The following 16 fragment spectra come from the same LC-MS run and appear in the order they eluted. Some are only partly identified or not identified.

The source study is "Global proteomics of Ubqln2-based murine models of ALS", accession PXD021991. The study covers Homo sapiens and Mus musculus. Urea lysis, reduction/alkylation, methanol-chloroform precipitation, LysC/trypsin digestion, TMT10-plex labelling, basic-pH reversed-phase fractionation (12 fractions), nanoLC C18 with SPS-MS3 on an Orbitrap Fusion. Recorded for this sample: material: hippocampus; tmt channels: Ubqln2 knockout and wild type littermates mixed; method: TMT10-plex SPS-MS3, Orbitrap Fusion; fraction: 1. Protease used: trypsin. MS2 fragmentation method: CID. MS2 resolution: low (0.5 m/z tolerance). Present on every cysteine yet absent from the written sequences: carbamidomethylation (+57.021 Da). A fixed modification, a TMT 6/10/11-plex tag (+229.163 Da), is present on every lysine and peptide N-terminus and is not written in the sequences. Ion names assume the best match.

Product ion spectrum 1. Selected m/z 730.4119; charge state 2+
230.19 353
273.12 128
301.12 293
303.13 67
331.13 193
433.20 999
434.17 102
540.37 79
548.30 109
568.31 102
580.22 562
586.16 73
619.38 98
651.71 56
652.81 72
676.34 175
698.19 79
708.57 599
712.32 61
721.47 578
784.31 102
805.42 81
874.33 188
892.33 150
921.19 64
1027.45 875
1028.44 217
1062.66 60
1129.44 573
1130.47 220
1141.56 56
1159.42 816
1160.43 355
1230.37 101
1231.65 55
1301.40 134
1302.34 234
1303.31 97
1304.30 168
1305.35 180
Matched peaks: y2 +GK (433.20); y3 +N[Deamidated] (548.30); y4 +Q (676.34); y5 +E (805.42); y6 +S (892.33); y8 +GL (1062.66); y9 +P (1159.42); y9(2+) (580.22); b1 +A (301.12); b4 +PGL (568.31); b6 +SE (784.31); b8 +QN[Deamidated] (1027.45); y6-H2O (874.33); y9-H2O (1141.56); a1 (273.12); a4 (540.37); p-H2O(2+) (721.47); y2 13C (434.17); b8 13C (1028.44); y9 13C (1160.43)
Interpretation: APGLSEQN[Deamidated]GK 0.99

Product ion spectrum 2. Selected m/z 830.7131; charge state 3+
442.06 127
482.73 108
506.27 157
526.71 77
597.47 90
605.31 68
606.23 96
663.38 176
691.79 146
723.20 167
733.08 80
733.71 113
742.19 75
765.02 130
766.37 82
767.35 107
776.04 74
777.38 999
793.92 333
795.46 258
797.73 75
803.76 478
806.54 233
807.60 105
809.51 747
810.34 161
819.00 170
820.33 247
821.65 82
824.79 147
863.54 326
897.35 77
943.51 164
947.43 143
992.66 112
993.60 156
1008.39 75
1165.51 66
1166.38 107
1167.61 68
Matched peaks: y4 (506.27); y5 +V (605.31); y10 (1165.51); b6(2+) (482.73); b7(2+) +S (526.71); b8(2+) +C (606.23); b10(2+) +LG (691.79); b11(2+) +T (742.19); b12(2+) +E (806.54); b15(2+) +LCV (992.66); b5-H2O (809.51); b6-NH3 (947.43); b11-H2O(2+) (733.08); b5-H2O 13C (810.34)
Interpretation: CPPNEHSCLGTELCVPM[Oxidation]SR at M+1 0.55 or CPPN[Deamidated]EHSCLGTELCVPM[Oxidation]SR 0.15 or none of these 0.30

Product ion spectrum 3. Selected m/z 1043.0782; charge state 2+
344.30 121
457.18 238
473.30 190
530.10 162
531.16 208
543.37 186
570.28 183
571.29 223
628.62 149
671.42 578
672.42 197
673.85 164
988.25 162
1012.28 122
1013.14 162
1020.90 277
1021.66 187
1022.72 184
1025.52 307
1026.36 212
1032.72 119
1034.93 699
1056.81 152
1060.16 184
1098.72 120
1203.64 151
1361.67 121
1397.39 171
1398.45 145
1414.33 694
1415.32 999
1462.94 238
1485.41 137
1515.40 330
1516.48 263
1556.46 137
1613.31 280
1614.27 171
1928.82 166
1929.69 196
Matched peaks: y2 +PK (473.30); y8 (988.25); y11 +SGA (1203.64); y13 +PN (1414.33); y14 +T (1515.40); b2 +LN (457.18); b3 +I (570.28); b4 +T (671.42); y3 or y9(2+) (530.10); p-NH3(2+) (1034.93); b4 13C (672.42); y14 13C (1516.48)
Interpretation: LNITPNSGATGN[Deamidated]NAGPK 0.35 or LNITPNSGATGNN[Deamidated]AGPK 0.30 or none of these 0.35

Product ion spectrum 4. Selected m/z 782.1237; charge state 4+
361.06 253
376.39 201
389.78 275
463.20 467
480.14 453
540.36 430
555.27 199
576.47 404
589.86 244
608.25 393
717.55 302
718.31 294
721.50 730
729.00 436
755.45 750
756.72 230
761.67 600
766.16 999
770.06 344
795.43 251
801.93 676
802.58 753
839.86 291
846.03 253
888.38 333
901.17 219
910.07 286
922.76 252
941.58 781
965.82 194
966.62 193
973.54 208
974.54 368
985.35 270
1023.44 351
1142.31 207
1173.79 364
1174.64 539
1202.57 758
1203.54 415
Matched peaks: y3 +GER (361.06); y5 +GH (555.27); y14(2+) (846.03); y15(2+) +Q (910.07); y17(2+) +VQ (1023.44); y20(2+) +PGM[Oxidation] (1173.79); y21(2+) +G (1202.57); y21(3+) (801.93); y22(3+) +I (839.86); b2 +IH (480.14); b3 +Q (608.25); b4 +I (721.50); b5(2+) +G (389.78); b8(2+) +PGM[Oxidation] (540.36); b9(2+) +V (589.86)
Interpretation: IHQIGPGM[Oxidation]VQQIQSVCMECQGHGER at M+1 0.75 or IHQIGPGM[Oxidation]VQ[Deamidated]QIQSVCMECQGHGER 0.05 or IHQIGPGM[Oxidation]VQQ[Deamidated]IQSVCMECQGHGER 0.05 or none of these 0.15

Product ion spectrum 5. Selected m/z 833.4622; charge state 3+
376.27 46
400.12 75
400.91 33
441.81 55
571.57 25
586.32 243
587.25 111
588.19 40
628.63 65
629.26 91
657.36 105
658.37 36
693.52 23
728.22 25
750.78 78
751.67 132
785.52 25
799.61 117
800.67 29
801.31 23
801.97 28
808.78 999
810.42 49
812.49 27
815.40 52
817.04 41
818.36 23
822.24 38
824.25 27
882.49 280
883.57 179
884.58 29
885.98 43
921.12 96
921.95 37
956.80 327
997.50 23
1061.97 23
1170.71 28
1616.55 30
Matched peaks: y1 +K (376.27); y3 +PL (586.32); y4 +A (657.36); y6 +GA (785.52); y7 +P (882.49); y7(2+) (441.81); y8 +D (997.50); b3(2+) +KPD (400.12); b7(2+) (629.26); b8(2+) +E (693.52); b9(2+) +D (750.78); b10(2+) +D (808.78); b13(2+) +PGA (921.12); b14(2+) +A (956.80); b16(2+) +PL (1061.97); b10-H2O(2+) or b3 (799.61); y3 13C (587.25); y4 13C (658.37); y7 13C (883.57)
Interpretation: KPDQTLDEDDPGAAPLK at M+1 0.65 or KPDQ[Deamidated]TLDEDDPGAAPLK 0.20 or none of these 0.15

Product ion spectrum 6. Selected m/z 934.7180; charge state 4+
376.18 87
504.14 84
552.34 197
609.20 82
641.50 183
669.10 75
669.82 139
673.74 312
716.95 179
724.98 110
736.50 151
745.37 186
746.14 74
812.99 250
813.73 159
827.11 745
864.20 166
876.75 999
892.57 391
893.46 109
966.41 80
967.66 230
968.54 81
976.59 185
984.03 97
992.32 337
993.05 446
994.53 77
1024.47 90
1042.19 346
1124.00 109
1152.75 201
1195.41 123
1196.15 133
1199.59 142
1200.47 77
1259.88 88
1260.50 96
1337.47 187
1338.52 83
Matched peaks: y1 +K (376.18); y3 +HQ (641.50); y6 +NLV (967.66); y7 +G (1024.47); y12(2+) (813.73); y13(2+) +T (864.20); y16(2+) +ISG (992.32); y17(2+) +V (1042.19); y18(2+) +Y (1124.00); y21(2+) +ESG (1260.50); b7 (966.41); b8(2+) +H (552.34); b9(2+) +L (609.20); b10(2+) +E (673.74); b11(2+) +S (716.95); b12(2+) +G (745.37); b13(2+) +Y (827.11); b14(2+) +V (876.75); b16(2+) +IS (976.59); y14(2+) or b6-NH3 (892.57); b20(2+) or b9-NH3 (1199.59); y6 13C (968.54)
Interpretation: AYQETSGHLESGYVISGTCQPSEGNLVHQK at M+1 0.70 or AYQETSGHLESGYVISGTCQPSEGN[Deamidated]LVHQK 0.15 or none of these 0.15

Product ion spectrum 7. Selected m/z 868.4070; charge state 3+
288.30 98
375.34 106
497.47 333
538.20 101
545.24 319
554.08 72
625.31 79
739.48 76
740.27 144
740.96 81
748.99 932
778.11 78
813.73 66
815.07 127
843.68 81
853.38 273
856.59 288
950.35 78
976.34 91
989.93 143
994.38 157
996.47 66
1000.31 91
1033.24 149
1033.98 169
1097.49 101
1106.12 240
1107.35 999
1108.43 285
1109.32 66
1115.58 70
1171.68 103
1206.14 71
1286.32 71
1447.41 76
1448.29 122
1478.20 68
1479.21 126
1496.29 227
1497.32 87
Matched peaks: y2 +LR (288.30); y3 +S (375.34); y4 +Y (538.20); y5 +S (625.31); y6 +N (739.48); y7 +N (853.38); y8 +F (1000.31); y10 +GN (1171.68); y11 +N[Deamidated] (1286.32); y13(2+) +PL (748.99); b5 (778.11); b7 +DT (994.38); b8 +L (1107.35); b16(2+) (989.93); b17(2+) +S (1033.24); y9-NH3 (1097.49); b7-H2O (976.34); b18-H2O(2+) (1106.12); b20-H2O(2+) (1206.14); b12(3+) or b7(2+) (497.47); y13-NH3(2+) or y13-H2O(2+) (740.27); b8 13C (1108.43)
Interpretation: EACGMDTLPLN[Deamidated]GNFNNSYSLR 0.85 or EACGMDTLPLNGN[Deamidated]FNNSYSLR 0.10

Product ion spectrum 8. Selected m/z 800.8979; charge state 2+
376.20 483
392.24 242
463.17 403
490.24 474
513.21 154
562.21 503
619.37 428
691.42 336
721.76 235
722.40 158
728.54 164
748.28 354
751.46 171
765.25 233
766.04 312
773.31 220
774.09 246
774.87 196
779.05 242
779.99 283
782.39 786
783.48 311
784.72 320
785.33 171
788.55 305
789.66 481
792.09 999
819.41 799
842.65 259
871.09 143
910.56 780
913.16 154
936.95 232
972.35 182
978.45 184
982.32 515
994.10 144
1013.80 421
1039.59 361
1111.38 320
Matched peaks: y3 +SLR[Deamidated] (376.20); y5 +DA (562.21); y6 +G (619.37); y7 +Y (782.39); y8 +Q (910.56); b5 (691.42); b6 +Q (819.41); b8 +YG (1039.59); p-H2O(2+) (792.09); y7 13C (783.48)
Interpretation: M[Oxidation]GSGIQYGDASLR[Deamidated] 0.40 or PYECTQCGK 0.15 or none of these 0.45

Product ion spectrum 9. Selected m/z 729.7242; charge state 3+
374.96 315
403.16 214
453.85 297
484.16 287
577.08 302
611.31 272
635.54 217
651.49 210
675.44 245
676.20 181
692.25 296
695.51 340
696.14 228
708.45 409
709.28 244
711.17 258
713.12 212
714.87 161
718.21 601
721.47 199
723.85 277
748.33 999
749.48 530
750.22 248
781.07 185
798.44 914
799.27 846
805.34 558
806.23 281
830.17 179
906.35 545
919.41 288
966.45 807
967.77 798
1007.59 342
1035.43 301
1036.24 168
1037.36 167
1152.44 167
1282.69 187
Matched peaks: y6 (748.33); y7 +G (805.34); y7(2+) (403.16); y8 +T (906.35); y8(2+) (453.85); y9 +E (1035.43); y10(2+) +W (611.31); y12(2+) +PA (695.51); b6 (798.44); b8 +PA (966.45); b9 +W (1152.44); b9(2+) (577.08); b11(2+) +ET (692.25); p-H2O(3+) (723.85); y6 13C (749.48); y7 13C (806.23); y9 13C (1036.24)
Interpretation: PLGGPFPAWETGPPELHR 0.90

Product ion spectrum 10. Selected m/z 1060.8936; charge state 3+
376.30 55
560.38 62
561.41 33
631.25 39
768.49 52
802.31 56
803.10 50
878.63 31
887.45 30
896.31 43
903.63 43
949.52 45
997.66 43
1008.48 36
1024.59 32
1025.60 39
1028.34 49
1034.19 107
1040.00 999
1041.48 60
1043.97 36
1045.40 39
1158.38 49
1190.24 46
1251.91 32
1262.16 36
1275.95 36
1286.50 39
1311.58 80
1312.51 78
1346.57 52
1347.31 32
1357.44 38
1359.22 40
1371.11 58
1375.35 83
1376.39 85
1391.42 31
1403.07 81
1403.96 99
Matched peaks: y1 +K (376.30); y3 +AI (560.38); y4 +A (631.25); y5 +H (768.49); y6 +Q (896.31); y7 +Q[Deamidated] (1025.60); y14(2+) (903.63); y19(2+) (1190.24); y23(2+) (1391.42); b6 (802.31); b7 +M[Oxidation] (949.52); b11 (1375.35); b24(2+) (1403.07); y7-NH3 (1008.48); b8-H2O (1028.34)
Interpretation: AVASEDM[Oxidation]PESLPEAEQLLQ[Deamidated]QHAAIK 0.70 or AVASEDM[Oxidation]PESLPEAEQLLQQ[Deamidated]HAAIK 0.15 or AVASEDM[Oxidation]PESLPEAEQ[Deamidated]LLQQHAAIK 0.10

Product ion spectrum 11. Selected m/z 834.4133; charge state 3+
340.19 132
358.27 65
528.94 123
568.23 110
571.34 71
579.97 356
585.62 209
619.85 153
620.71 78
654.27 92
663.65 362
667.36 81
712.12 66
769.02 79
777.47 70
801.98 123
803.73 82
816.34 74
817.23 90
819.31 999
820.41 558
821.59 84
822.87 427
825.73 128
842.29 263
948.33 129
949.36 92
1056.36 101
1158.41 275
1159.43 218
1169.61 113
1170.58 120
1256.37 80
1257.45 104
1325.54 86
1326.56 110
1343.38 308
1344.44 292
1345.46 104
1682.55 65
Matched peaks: y8 (819.31); y9 +E (948.33); y11 +PL (1158.41); y11(2+) (579.97); b1 +Q (358.27); b3 +PL (568.23); b7 (1056.36); b7(2+) (528.94); b8 +L (1169.61); b9 +S (1256.37); b10 +S (1343.38); b12(2+) +PL (777.47); b13 +E (1682.55); b13(2+) (842.29); b10-H2O (1325.54); b10-NH3 (1326.56); b10-H2O(2+) (663.65); b11-H2O(2+) (712.12); y8 13C (820.41); y9 13C (949.36); y11 13C (1159.43); b10 13C (1344.44)
Interpretation: QPLPDEFLSSPLEPGACN[Deamidated]GSR 0.80 or none of these 0.20

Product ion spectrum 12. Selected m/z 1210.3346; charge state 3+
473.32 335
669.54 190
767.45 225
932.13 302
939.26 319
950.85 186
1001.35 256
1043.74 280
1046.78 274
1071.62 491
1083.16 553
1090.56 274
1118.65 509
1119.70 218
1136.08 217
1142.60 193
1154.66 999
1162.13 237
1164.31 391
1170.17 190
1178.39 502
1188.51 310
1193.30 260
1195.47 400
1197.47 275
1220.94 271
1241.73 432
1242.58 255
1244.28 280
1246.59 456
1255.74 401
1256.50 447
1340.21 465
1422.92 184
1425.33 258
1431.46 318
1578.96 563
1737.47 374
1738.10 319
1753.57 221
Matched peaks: y2 +PK (473.32); y4 +PV (669.54); y7 +PSP (950.85); y9 +PA (1118.65); y23(2+) (1244.28); b7 (1043.74); b8 +V (1142.60); b9 +V (1241.73); b15(2+) (939.26); b18(2+) +GTE (1083.16); b20(2+) +SS (1170.17); b21(2+) +T (1220.94); b22(2+) +A (1256.50); b24(2+) +PA (1340.21); b29(2+) (1578.96); y9 13C (1119.70); b9 13C (1242.58)
Interpretation: EEELTLVVVPR[Deamidated]PEGVGTESSTAPAPSPPVPK 0.30 or none of these 0.70

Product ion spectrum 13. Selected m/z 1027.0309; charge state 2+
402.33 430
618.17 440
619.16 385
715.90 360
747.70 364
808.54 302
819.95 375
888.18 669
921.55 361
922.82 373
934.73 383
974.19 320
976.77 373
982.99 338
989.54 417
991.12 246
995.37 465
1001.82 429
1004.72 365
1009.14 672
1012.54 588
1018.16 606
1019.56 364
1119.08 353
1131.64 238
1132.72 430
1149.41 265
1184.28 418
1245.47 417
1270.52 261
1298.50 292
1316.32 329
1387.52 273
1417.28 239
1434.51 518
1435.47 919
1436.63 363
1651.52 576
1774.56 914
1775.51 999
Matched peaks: y8 (808.54); y9 +L (921.55); y14 (1435.47); b2 +GD (402.33); b4 +TD (618.17); b8 (1019.56); b9 +I (1132.72); b10 +L (1245.47); y11-NH3 (1131.64); b11-H2O (1298.50); p-H2O(2+) (1018.16); y14 13C (1436.63)
Interpretation: GDTDQ[Deamidated]ASNILASFGLSAR 0.25 or GDTDQASN[Deamidated]ILASFGLSAR 0.25 or none of these 0.50

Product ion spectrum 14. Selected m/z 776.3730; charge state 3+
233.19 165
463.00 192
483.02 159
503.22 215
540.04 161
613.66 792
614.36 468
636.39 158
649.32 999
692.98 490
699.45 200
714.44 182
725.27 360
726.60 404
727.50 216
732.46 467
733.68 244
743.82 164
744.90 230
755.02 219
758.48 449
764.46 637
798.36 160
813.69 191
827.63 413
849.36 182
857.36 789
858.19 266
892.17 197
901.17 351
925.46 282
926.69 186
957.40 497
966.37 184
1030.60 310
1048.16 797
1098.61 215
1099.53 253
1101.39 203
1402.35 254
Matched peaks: y2 +TL (233.19); y5 +SMY (614.36); y9 (1030.60); y10 +A (1101.39); b3 +DAS (503.22); b6 +PGG (714.44); b9 +PGG (925.46); b12(2+) +PGF (613.66); b13(2+) +A (649.32); b14(2+) +S (692.98); b15(2+) +T (743.82); b17(2+) +DI (857.36); b18(2+) +S (901.17); b19(2+) +M (966.37); b20(2+) +Y (1048.16); b21(2+) +T (1098.61); b18-H2O(2+) (892.17); b19-H2O(2+) (957.40)
Interpretation: DASPGGPGGPGFASTDISMYTL 0.90

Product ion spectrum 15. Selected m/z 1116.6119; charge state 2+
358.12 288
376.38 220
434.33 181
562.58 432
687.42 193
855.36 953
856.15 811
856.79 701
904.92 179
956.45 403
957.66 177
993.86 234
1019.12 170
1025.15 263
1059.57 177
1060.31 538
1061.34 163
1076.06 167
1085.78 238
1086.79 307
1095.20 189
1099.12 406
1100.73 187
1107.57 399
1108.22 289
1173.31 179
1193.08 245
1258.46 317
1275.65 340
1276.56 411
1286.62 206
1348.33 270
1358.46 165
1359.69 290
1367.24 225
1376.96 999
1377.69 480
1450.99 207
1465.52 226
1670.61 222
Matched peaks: y1 +K (376.38); y2 +W (562.58); y5 +PPV (855.36); y6 +T (956.45); y7 +E (1085.78); b1 +Q (358.12); b4 +ELS (687.42); b7 +QML (1059.57); b9 +SE (1275.65); b10-NH3 (1359.69); p-H2O(2+) (1107.57)
Interpretation: QELSQMLSETPPVWK at M+1 0.99

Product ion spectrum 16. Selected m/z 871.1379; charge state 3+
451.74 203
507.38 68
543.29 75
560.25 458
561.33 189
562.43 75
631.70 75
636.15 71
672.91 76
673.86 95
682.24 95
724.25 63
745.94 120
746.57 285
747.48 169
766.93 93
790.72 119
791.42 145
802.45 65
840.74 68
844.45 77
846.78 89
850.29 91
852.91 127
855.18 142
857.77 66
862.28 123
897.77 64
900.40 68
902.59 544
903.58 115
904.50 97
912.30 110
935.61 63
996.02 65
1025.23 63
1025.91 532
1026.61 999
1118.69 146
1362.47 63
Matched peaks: y2 +MK (507.38); y6 (902.59); y6(2+) (451.74); y14(2+) (935.61); b9(2+) (631.70); b10(2+) +T (682.24); b12(2+) +FA (790.72); b13(2+) +Q (855.18); b10-H2O(2+) (672.91); b11-H2O(2+) (746.57); a3 (543.29)
Interpretation: LLDGIQDNYTFAQPGIQMK at M+1 0.35 or LLDGIQDN[Deamidated]YTFAQPGIQMK 0.15 or LLDGIQ[Deamidated]DNYTFAQPGIQMK 0.05 or none of these 0.45